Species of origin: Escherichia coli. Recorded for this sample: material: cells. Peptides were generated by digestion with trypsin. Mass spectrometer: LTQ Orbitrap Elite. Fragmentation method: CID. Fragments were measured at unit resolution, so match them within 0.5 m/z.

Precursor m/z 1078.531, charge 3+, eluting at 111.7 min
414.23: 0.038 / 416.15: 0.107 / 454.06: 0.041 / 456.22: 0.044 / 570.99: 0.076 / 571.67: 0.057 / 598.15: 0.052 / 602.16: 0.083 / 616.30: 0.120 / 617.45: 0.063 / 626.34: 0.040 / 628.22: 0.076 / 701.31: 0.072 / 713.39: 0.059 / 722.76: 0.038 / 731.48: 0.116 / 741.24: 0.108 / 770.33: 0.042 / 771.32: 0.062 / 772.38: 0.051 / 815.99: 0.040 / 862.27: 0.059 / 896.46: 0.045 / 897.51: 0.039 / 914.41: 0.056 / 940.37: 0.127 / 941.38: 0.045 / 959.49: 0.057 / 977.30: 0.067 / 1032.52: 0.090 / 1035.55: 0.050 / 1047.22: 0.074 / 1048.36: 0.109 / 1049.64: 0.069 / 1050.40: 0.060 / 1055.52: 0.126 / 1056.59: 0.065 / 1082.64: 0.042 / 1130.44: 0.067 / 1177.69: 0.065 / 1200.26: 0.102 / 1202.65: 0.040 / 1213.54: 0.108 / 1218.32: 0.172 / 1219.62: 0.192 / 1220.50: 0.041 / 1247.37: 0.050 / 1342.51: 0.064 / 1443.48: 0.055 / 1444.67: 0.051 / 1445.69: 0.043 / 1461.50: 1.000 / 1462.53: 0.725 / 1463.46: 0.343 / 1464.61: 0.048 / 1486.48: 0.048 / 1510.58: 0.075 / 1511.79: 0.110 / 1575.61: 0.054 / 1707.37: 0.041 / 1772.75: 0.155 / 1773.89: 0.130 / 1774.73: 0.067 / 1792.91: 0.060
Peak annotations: y4+ (416.15), y6+ (616.30), y8+ (862.27), y9+ (977.30), y10+ (1048.36), y14+ (1461.50), y14++ (731.48), b7+ (628.22), b8+ (741.24), b10+ (940.37), b11+ (1055.52), b12++ (571.67), b13+ (1213.54), b14+ (1342.51), b18+ (1772.75), y6+ isotope (617.45), b10+ isotope (941.38), b11+ isotope (1056.59), y14+ isotope (1462.53), b18+ isotope (1773.89)
Hits:
#1 DALEAAGLKADSAEVSMIPSTKADMDAETAPK: near certain, 99%
Modified residues: none; Matched intensity: 53%; Bonds covered: 13 of 31; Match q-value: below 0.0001; Protein match: Probable transcriptional regulatory protein YebC (yebC, P67176); Observed mass: 3232.571 Da; Residues whose order the peaks leave open: D1-G7, K9-A10, V15-I18, P19-K22, M25-D26, A27-E28, T29-K32